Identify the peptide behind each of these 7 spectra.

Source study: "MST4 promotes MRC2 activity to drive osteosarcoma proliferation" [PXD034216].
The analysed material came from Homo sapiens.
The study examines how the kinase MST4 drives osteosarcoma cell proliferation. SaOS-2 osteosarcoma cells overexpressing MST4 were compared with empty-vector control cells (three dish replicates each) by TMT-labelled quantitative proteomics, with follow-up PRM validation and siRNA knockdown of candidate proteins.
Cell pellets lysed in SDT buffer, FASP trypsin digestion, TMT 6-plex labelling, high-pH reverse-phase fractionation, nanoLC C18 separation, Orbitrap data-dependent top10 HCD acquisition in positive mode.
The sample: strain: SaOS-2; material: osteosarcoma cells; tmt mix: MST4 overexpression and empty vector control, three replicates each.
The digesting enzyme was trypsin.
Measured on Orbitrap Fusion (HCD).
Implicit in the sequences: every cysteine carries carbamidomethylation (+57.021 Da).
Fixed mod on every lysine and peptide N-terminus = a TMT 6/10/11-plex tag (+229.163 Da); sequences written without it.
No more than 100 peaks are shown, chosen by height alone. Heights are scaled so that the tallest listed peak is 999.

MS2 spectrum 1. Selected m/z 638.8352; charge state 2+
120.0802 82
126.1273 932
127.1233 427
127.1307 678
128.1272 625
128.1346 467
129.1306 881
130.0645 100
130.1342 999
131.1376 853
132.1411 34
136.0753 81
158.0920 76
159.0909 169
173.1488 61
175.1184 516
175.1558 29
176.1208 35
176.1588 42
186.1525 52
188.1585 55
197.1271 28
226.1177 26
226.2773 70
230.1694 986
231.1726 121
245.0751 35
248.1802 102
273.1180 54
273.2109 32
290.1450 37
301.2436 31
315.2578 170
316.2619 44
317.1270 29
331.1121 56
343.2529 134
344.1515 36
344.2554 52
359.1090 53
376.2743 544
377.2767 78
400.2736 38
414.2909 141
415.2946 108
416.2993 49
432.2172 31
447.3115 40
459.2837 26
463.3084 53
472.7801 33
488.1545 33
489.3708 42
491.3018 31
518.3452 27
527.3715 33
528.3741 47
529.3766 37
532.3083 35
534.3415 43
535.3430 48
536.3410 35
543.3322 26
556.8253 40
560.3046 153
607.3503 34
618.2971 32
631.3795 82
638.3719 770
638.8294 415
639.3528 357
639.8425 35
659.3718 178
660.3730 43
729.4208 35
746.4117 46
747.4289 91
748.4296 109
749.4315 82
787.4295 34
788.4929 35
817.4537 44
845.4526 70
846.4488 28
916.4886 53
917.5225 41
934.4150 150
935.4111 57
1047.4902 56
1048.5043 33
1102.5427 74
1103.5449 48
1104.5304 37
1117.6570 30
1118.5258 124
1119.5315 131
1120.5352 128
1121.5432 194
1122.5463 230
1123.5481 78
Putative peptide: IGCVWAADR
Conf.: 99%
Alternatives: none in contention
Labelled peaks:
175.1184 → y1
290.1450 → y2
432.2172 → y4
618.2971 → y5
934.4150 → y8
343.2529 → b1
400.2736 → b2
560.3046 → b3
659.3718 → b4
845.4526 → b5
916.4886 → b6
1102.5427 → b8
158.0920 → y1-NH3
273.1180 → y2-NH3
344.1515 → y3-NH3
315.2578 → a1
532.3083 → a3
631.3795 → a4
817.4537 → a5
638.8294 → p++
317.1270 → int. GCV
159.0909 → immonium W
230.1694 → intact tag
126.1273 → reporter ion
127.1233 → reporter ion
127.1307 → reporter ion
128.1272 → reporter ion
128.1346 → reporter ion
129.1306 → reporter ion
130.1342 → reporter ion
131.1376 → reporter ion
132.1411 → reporter ion iso1
176.1208 → y1 iso1
231.1726 → intact tag iso1
316.2619 → a1 iso1
344.2554 → b1 iso1
660.3730 → b4 iso1
846.4488 → b5 iso1
935.4111 → y8 iso1
1103.5449 → b8 iso1

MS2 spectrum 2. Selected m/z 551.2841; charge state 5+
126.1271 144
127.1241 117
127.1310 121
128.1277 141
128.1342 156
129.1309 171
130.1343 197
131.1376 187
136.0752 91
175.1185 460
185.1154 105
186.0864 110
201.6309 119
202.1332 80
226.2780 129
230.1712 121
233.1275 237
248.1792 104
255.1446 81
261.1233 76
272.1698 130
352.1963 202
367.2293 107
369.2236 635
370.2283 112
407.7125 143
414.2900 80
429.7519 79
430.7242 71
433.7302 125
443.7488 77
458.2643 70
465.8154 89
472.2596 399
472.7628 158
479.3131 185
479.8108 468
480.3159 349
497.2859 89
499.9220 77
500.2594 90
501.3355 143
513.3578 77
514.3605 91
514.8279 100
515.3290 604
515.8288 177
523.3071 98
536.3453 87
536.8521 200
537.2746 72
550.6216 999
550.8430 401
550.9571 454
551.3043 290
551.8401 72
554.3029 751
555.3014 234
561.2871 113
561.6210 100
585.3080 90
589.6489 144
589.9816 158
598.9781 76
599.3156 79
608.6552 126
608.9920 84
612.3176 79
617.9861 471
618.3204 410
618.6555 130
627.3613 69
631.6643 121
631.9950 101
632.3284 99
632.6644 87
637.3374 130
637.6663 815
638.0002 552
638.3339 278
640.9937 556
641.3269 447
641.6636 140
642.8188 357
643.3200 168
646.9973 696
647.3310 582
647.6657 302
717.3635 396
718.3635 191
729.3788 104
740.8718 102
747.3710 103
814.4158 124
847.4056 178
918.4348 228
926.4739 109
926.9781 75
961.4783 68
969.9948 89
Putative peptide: RPSGTGTGPEDGRPSLGSPYGQPPR
Conf.: 99%
Alternatives: none in contention
Labelled peaks:
175.1185 → y1
272.1698 → y2
369.2236 → y3
185.1154 → y3++
497.2859 → y4
554.3029 → y5
717.3635 → y6
814.4158 → y7
407.7125 → y7++
443.7488 → b7++
472.2596 → b8++
585.3080 → b10++
642.8188 → b11++
499.9220 → b13+++
561.2871 → b15+++
598.9781 → b16+++
926.4739 → b17++
617.9861 → b17+++
969.9948 → b18++
646.9973 → b18+++
255.1446 → y2-NH3
352.1963 → y3-NH3
537.2746 → y5-NH3
740.8718 → b13-NH3++
961.4783 → b18-NH3++
186.0864 → int. GQ
233.1275 → int. PY-CO
261.1233 → int. PY
136.0752 → immonium Y
230.1712 → intact tag
126.1271 → reporter ion
127.1241 → reporter ion
127.1310 → reporter ion
128.1277 → reporter ion
128.1342 → reporter ion
129.1309 → reporter ion
130.1343 → reporter ion
131.1376 → reporter ion
370.2283 → y3 iso1
472.7628 → b8++ iso1
500.2594 → b13+++ iso1
555.3014 → y5 iso1
561.6210 → b15+++ iso1
599.3156 → b16+++ iso1
618.3204 → b17+++ iso1
618.6555 → b17+++ iso2
643.3200 → b11++ iso1
647.3310 → b18+++ iso1
647.6657 → b18+++ iso2
718.3635 → y6 iso1
926.9781 → b17++ iso1

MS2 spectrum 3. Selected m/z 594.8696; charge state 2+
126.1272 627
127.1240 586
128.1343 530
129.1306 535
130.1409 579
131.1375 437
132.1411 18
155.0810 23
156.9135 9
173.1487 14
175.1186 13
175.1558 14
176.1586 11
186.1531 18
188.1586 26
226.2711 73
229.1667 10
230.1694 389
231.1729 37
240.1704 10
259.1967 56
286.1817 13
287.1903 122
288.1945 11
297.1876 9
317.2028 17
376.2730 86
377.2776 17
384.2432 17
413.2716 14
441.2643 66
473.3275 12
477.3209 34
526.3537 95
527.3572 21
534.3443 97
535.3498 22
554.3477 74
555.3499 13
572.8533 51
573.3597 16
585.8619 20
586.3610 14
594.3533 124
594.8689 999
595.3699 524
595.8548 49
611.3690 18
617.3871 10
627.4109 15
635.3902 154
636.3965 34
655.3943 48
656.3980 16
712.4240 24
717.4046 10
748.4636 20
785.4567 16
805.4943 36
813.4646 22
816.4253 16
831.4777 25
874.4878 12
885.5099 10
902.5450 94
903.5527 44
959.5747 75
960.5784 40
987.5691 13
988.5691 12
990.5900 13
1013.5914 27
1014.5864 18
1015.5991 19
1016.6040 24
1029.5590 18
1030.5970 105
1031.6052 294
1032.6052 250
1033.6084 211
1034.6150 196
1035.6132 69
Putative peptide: GPGITGTK
Conf.: 99%
Alternatives: none in contention
Labelled peaks:
376.2730 → y1
477.3209 → y2
534.3443 → y3
635.3902 → y4
805.4943 → y6
902.5450 → y7
287.1903 → b1
384.2432 → b2
441.2643 → b3
554.3477 → b4
655.3943 → b5
813.4646 → b7
259.1967 → a1
413.2716 → a3
526.3537 → a4
585.8619 → p-H2O++
594.8689 → p++
155.0810 → int. PG
230.1694 → intact tag
126.1272 → reporter ion
127.1240 → reporter ion
128.1343 → reporter ion
129.1306 → reporter ion
130.1409 → reporter ion
131.1375 → reporter ion
132.1411 → reporter ion iso1
231.1729 → intact tag iso1
288.1945 → b1 iso1
377.2776 → y1 iso1
527.3572 → a4 iso1
535.3498 → y3 iso1
555.3499 → b4 iso1
586.3610 → p-H2O++ iso1
595.3699 → p++ iso1
636.3965 → y4 iso1
656.3980 → b5 iso1
903.5527 → y7 iso1

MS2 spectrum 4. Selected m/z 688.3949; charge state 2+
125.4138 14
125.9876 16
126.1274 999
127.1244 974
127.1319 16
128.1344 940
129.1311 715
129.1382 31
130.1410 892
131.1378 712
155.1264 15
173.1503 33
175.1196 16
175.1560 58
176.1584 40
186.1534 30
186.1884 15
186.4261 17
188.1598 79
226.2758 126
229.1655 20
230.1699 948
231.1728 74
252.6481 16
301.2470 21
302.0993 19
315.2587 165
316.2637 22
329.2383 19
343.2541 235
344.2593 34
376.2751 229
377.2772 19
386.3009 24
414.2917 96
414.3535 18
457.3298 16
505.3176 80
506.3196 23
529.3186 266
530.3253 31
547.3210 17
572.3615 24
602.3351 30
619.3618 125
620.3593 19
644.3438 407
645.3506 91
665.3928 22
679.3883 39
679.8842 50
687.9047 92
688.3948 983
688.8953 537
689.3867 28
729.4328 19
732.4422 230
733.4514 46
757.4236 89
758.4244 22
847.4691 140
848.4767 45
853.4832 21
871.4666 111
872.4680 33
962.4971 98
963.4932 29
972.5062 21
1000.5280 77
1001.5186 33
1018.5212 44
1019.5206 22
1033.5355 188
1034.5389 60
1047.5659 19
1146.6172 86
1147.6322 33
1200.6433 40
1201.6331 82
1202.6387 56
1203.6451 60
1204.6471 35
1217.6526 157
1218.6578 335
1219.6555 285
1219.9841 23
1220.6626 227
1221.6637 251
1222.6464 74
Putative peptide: LADDLNEK
Conf.: 99%
Alternatives: none in contention
Labelled peaks:
376.2751 → y1
505.3176 → y2
619.3618 → y3
732.4422 → y4
847.4691 → y5
962.4971 → y6
1033.5355 → y7
343.2541 → b1
414.2917 → b2
529.3186 → b3
644.3438 → b4
757.4236 → b5
871.4666 → b6
602.3351 → y3-NH3
315.2587 → a1
386.3009 → a2
729.4328 → a5
679.3883 → p-H2O++
679.8842 → p-NH3++
688.3948 → p++
302.0993 → int. ADD
230.1699 → intact tag
126.1274 → reporter ion
127.1244 → reporter ion
127.1319 → reporter ion
128.1344 → reporter ion
129.1311 → reporter ion
129.1382 → reporter ion
130.1410 → reporter ion
131.1378 → reporter ion
231.1728 → intact tag iso1
316.2637 → a1 iso1
344.2593 → b1 iso1
377.2772 → y1 iso1
506.3196 → y2 iso1
530.3253 → b3 iso1
620.3593 → y3 iso1
645.3506 → b4 iso1
688.8953 → p++ iso1
733.4514 → y4 iso1
758.4244 → b5 iso1
848.4767 → y5 iso1
872.4680 → b6 iso1
963.4932 → y6 iso1
1034.5389 → y7 iso1

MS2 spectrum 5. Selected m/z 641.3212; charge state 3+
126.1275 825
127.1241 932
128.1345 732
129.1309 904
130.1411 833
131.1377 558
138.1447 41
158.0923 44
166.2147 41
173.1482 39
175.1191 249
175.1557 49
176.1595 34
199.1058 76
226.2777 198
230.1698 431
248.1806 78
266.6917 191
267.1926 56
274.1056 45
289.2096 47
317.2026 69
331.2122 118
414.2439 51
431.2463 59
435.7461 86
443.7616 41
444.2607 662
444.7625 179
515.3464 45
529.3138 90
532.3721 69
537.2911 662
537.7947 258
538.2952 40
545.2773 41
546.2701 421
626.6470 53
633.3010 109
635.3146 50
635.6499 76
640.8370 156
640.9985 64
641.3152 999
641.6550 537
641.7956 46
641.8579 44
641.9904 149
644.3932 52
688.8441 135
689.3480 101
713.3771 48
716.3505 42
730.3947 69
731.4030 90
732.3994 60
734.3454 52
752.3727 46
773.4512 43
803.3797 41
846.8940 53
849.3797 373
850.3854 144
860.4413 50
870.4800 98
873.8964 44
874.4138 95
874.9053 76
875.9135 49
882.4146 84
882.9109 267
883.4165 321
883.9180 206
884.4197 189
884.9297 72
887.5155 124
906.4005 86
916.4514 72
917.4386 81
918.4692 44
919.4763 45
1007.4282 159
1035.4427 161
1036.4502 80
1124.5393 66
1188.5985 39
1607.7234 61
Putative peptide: SNDSTDGEPEEKR
Conf.: 99%
Alternatives: none in contention
Labelled peaks:
175.1191 → y1
532.3721 → y2
266.6917 → y2++
331.2122 → y3++
887.5155 → y5
444.2607 → y5++
537.2911 → y7++
1188.5985 → y8
688.8441 → y10++
803.3797 → y12++
317.2026 → b1
431.2463 → b2
546.2701 → b3
633.3010 → b4
734.3454 → b5
849.3797 → b6
906.4005 → b7
1035.4427 → b8
874.4138 → b12++
158.0923 → y1-NH3
515.3464 → y2-NH3
644.3932 → y3-NH3
870.4800 → y5-NH3
435.7461 → y5-NH3++
716.3505 → b5-H2O
289.2096 → a1
635.3146 → p-H2O+++
635.6499 → p-NH3+++
230.1698 → intact tag
126.1275 → reporter ion
127.1241 → reporter ion
128.1345 → reporter ion
129.1309 → reporter ion
130.1411 → reporter ion
131.1377 → reporter ion
267.1926 → y2++ iso1
444.7625 → y5++ iso1
537.7947 → y7++ iso1
538.2952 → y7++ iso2
689.3480 → y10++ iso1
850.3854 → b6 iso1
1036.4502 → b8 iso1

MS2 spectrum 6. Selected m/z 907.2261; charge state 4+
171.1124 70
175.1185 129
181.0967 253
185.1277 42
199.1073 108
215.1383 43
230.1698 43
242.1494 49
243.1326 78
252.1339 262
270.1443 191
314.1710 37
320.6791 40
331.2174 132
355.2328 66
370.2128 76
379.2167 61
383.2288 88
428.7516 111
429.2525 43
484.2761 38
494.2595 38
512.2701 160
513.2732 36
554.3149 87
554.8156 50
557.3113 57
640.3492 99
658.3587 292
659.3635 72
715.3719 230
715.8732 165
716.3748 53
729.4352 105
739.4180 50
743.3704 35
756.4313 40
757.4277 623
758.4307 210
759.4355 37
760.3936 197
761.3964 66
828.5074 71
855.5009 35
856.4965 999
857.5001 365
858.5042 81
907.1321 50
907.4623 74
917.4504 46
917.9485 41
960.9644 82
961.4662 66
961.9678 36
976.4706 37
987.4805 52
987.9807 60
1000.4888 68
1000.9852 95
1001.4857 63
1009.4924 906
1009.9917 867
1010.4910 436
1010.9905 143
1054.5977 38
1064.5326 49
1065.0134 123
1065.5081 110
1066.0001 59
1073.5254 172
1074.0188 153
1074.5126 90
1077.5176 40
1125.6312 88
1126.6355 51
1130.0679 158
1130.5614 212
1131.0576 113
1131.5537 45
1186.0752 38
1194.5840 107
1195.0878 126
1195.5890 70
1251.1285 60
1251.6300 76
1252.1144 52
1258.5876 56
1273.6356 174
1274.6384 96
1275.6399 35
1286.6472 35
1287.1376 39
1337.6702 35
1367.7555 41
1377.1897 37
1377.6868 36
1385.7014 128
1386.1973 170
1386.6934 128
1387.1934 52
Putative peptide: TPETVVPTALELQPSTSTDRPVTSEPTSQATR
Conf.: 99%
Alternatives: none in contention
Labelled peaks:
175.1185 → y1
760.3936 → y7
976.4706 → y9
1077.5176 → y10
1273.6356 → y12
715.3719 → y13++
917.4504 → y17++
960.9644 → y18++
1009.4924 → y19++
1073.5254 → y20++
1130.0679 → y21++
1194.5840 → y22++
1251.1285 → y23++
1286.6472 → y24++
1385.7014 → y26++
331.2174 → b1
557.3113 → b3
658.3587 → b4
757.4277 → b5
856.4965 → b6
1054.5977 → b8
1125.6312 → b9
1367.7555 → b11
743.3704 → y7-NH3
1000.4888 → y19-H2O++
1000.9852 → y19-NH3++
1065.0134 → y20-NH3++
640.3492 → b4-H2O
739.4180 → b5-H2O
729.4352 → a5
828.5074 → a6
171.1124 → int. PT-CO
181.0967 → int. PT-H2O
185.1277 → int. AL
199.1073 → int. PT
215.1383 → int. LE-CO
242.1494 → int. LQ
243.1326 → int. LE
252.1339 → int. PTA-H2O
270.1443 → int. PTA
314.1710 → int. ALE
383.2288 → int. PTAL
484.2761 → int. LELQ
512.2701 → int. PTALE
230.1698 → intact tag
513.2732 → int. PTALE iso1
659.3635 → b4 iso1
715.8732 → y13++ iso1
716.3748 → y13++ iso2
758.4307 → b5 iso1
759.4355 → b5 iso2
761.3964 → y7 iso1
857.5001 → b6 iso1
858.5042 → b6 iso2
917.9485 → y17++ iso1
961.4662 → y18++ iso1
961.9678 → y18++ iso2
1001.4857 → y19-NH3++ iso1
1009.9917 → y19++ iso1
1010.4910 → y19++ iso2
1010.9905 → y19++ iso3
1065.5081 → y20-NH3++ iso1
1074.0188 → y20++ iso1
1074.5126 → y20++ iso2
1126.6355 → b9 iso1
1130.5614 → y21++ iso1
1131.0576 → y21++ iso2
1131.5537 → y21++ iso3
1195.0878 → y22++ iso1
1195.5890 → y22++ iso2
1251.6300 → y23++ iso1
1274.6384 → y12 iso1
1275.6399 → y12 iso2
1386.1973 → y26++ iso1
1386.6934 → y26++ iso2
1387.1934 → y26++ iso3

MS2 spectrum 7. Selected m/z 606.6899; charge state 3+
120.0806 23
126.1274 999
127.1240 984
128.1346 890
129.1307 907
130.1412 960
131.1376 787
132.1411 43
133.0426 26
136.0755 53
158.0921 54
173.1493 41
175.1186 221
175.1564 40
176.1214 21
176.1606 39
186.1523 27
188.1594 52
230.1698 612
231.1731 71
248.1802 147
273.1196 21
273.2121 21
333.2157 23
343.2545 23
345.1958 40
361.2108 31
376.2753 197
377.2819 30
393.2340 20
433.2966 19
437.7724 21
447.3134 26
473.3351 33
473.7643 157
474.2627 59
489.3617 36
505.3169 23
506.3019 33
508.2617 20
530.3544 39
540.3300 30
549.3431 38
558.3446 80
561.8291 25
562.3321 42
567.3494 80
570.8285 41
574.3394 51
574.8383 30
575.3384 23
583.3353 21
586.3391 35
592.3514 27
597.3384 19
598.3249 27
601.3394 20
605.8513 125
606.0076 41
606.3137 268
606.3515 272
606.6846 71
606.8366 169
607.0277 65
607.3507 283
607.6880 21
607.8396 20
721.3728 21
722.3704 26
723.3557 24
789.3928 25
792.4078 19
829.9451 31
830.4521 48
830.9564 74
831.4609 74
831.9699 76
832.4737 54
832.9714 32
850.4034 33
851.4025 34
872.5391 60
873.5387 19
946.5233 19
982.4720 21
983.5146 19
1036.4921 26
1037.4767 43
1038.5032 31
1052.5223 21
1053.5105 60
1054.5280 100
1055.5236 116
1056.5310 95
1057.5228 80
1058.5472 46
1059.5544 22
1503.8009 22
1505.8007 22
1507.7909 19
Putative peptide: DKEDPNTALK
Conf.: 90%
Alternatives: none in contention
Labelled peaks:
376.2753 → y1
489.3617 → y2
872.5391 → y6
345.1958 → b1
946.5233 → b4
473.7643 → b4++
230.1698 → intact tag
126.1274 → reporter ion
127.1240 → reporter ion
128.1346 → reporter ion
129.1307 → reporter ion
130.1412 → reporter ion
131.1376 → reporter ion
132.1411 → reporter ion iso1
231.1731 → intact tag iso1
377.2819 → y1 iso1
474.2627 → b4++ iso1
873.5387 → y6 iso1